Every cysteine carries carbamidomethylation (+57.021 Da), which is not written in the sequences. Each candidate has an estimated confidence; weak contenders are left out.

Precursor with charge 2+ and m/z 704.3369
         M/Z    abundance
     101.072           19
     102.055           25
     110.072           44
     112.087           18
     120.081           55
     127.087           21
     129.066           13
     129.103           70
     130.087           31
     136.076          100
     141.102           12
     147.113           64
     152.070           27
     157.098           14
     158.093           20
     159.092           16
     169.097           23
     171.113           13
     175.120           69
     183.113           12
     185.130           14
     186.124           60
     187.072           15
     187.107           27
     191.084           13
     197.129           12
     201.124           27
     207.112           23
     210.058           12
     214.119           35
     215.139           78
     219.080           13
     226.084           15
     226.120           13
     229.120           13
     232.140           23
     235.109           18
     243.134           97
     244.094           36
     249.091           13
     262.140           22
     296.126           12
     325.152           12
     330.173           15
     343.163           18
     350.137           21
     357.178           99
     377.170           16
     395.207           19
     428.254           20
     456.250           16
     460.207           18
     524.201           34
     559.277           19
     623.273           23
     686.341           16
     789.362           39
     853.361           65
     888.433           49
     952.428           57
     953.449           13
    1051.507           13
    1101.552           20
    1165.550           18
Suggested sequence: IENVVTEVM[+15.9949]DDK (confident)
PTMs: oxidation on M9
Formula: C58H98N14O24S
Intensity explained: 49%
Bonds covered: 9 of 11
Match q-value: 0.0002
Protein: Laminin subunit beta-1 (lam-1, O44565)
Residues: 100-111
Organism: Caenorhabditis elegans
Precursor neutral mass: 1406.659 Da
Order taken from the database: I1-E2, T6-E7
Peak assignments: y1 at 147.113, y2 at 262.140, y3 at 377.170, y4 at 524.201, y5 at 623.273, y7 at 853.361, y8 at 952.428, y9 at 1051.507, y10 at 1165.550, b2 at 243.134, b3 at 357.178, b4 at 456.250, y1-H2O at 129.103, y1-NH3 at 130.087, y4-CH4SO at 460.207, y5-CH4SO at 559.277, y7-CH4SO at 789.362, y8-CH4SO at 888.433, y10-CH4SO at 1101.552, a2 at 215.139, a4 at 428.254, internal ENV-H2O at 325.152, internal ENV at 343.163, imm(E) at 102.055

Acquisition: The study covers Caenorhabditis elegans and Homo sapiens. Proteins were proteolysed with trypsin. Fragmentation was carried out by HCD, with Q Exactive HF as the instrument.